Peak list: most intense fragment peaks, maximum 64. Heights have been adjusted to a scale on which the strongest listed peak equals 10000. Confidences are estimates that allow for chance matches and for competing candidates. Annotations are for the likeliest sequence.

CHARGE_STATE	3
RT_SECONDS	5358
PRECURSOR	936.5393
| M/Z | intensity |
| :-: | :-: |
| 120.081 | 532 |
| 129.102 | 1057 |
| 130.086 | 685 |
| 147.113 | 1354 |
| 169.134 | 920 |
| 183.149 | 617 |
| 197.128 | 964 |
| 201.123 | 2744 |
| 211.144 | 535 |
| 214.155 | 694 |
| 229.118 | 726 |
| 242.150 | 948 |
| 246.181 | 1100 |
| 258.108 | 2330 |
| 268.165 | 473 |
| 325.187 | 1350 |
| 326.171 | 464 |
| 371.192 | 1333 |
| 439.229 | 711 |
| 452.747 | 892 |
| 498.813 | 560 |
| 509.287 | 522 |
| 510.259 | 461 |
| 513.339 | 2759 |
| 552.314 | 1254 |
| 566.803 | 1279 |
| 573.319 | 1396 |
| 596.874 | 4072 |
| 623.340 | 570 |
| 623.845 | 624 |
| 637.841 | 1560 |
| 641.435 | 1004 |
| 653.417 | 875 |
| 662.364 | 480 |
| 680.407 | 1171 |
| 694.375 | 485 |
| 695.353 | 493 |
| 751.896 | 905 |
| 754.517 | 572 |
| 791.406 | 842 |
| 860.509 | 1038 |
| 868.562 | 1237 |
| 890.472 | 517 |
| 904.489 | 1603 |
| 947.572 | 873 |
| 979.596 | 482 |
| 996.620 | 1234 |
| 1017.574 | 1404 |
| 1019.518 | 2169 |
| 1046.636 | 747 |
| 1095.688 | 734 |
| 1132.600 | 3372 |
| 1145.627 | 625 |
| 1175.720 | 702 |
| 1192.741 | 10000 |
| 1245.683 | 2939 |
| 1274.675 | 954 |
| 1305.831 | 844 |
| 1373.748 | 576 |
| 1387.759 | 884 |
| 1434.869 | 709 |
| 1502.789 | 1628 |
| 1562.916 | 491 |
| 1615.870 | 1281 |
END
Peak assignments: 147.113 y1 +K; 246.181 y2 +V; 513.339 y5 +PAV; 641.435 y6 +K; 754.517 y7 +L; 868.562 y8 +N; 996.620 y9 +Q; 498.813 y9^2; 1095.688 y10 +V; 1192.741 y11 +P; 596.874 y11^2; 1305.831 y12 +L; 653.417 y12^2; 1434.869 y13 +E; 1562.916 y14 +Q; 229.118 b2 +DI; 326.171 b3 +P; 890.472 b8; 1019.518 b9 +E; 510.259 b9^2; 1132.600 b10 +L; 566.803 b10^2; 1245.683 b11 +I; 623.340 b11^2; 1373.748 b12 +Q; 1502.789 b13 +E; 751.896 b13^2; 1615.870 b14 +L; 129.102 y1-H2O; 130.086 y1-NH3; 979.596 y9-NH3; 1175.720 y11-NH3; 201.123 a2; 169.134 internal-PV-CO; 183.149 internal-IP-CO; 197.128 internal-PV; 211.144 internal-IP; 214.155 internal-IQ-CO; 242.150 internal-IQ; 258.108 internal-QE; 268.165 internal-PAV; 325.187 internal-PIN; 371.192 internal-IQE; 439.229 internal-PVQN; 552.314 internal-PVQNL; 662.364 internal-PINHSL; 680.407 internal-PVQNLK; 623.845 b11^2 isotope
Peptide: DIPINHSLELIQELPVQNLKPAVVK
Match confidence: 0.99
PTMs: none | Precursor mass error: +0.1 ppm | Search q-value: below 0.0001 | Measured neutral mass: 2806.596 Da | Residues the ladder does not order: D1-I2, I4-L8, P21-V23

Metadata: The sample originates from Dicentrarchus labrax. Proteins were cut into peptides with trypsin. Instrument of acquisition: Orbitrap Exploris 480.